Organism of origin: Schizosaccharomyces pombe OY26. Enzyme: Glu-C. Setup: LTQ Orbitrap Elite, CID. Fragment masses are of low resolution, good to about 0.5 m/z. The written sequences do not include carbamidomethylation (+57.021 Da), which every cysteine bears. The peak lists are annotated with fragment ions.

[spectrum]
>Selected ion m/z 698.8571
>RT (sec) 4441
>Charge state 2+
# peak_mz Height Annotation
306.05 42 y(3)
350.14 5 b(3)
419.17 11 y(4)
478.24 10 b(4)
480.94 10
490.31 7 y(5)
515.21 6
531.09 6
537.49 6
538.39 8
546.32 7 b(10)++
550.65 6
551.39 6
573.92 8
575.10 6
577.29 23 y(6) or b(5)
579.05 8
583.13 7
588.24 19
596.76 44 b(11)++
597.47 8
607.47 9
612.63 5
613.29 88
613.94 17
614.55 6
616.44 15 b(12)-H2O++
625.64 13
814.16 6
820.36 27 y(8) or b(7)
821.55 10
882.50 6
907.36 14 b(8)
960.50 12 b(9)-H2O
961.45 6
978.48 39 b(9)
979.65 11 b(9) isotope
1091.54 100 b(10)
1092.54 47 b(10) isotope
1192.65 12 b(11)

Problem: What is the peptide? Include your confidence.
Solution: VHLQVDQSAITGE
P(correct): 99%
Next best: none found

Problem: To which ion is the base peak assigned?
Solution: The peak at m/z 1091.54 belongs to b(10), i.e. the first 10 residues (VHLQVDQSAI), charge 1+.